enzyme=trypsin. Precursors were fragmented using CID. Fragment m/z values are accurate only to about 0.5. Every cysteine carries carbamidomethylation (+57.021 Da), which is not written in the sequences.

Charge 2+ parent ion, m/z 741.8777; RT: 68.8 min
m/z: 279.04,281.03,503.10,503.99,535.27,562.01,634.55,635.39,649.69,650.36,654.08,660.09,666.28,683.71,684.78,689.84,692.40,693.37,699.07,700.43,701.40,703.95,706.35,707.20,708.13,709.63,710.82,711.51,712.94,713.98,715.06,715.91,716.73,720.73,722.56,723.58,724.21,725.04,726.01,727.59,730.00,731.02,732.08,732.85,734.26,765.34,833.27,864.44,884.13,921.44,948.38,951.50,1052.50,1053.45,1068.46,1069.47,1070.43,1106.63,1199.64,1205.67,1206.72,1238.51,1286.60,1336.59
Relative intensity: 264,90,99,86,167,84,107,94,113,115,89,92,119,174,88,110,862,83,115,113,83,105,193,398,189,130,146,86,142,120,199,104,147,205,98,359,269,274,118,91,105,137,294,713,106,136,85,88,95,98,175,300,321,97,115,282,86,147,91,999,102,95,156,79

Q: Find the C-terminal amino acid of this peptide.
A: Lysine, symbol K.

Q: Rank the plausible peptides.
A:
1. VPSFTSVDDFLQK (firm, 99%)

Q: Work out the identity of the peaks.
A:
- 535.27: y4
- 650.36: y5 +D
- 765.34: y6 +D
- 864.44: y7 +V
- 951.50: y8 +S
- 1052.50: y9 +T
- 1199.64: y10 +F
- 1286.60: y11 +S
- 692.40: y12++ +P
- 833.27: b8
- 948.38: b9 +D
- 1336.59: b12 +FLQ
- 700.43: b7-H2O
- 732.85: precursor-H2O++
- 1053.45: y9 13C